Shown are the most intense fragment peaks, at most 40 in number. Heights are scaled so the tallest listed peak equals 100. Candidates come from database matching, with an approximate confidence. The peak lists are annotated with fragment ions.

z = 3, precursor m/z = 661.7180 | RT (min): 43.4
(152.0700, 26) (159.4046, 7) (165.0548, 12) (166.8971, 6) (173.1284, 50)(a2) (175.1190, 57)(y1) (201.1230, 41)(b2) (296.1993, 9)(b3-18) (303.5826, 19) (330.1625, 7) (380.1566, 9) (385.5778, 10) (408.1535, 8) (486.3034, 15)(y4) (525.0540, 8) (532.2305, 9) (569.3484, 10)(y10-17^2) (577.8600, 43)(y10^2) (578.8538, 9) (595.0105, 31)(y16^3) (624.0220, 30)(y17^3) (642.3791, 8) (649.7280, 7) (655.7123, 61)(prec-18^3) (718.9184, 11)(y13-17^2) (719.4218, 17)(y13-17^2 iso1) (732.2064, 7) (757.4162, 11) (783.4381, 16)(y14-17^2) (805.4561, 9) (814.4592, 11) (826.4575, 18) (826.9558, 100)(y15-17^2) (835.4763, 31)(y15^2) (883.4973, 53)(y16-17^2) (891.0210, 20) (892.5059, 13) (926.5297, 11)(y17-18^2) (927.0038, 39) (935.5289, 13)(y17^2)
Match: LSISELADRLGVSRPTIR (high, 90%)
Elemental formula: C85H151N27O27 | Calculated mass: 1982.1273 Da | Precursor error: +2.5 ppm | Matched intensity: 69% | Neutral mass: 1982.132 Da

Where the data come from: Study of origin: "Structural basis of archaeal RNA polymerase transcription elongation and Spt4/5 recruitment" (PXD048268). Material from Pyrococcus furiosus was analysed. Conditions of this sample: strain: HisOnly; material: His-tag affinity eluate from cell lysate; genotype: plasmid expressing 6xHis-tag only; treatment: pulldown bait: His-tag only (control); time: 12 hours growth; medium: half-strength SME with yeast extract, peptone, pyruvate; setting: 95 °C, anaerobic. Enzyme used for proteolysis: trypsin. Note that the instrument was Q Exactive HF.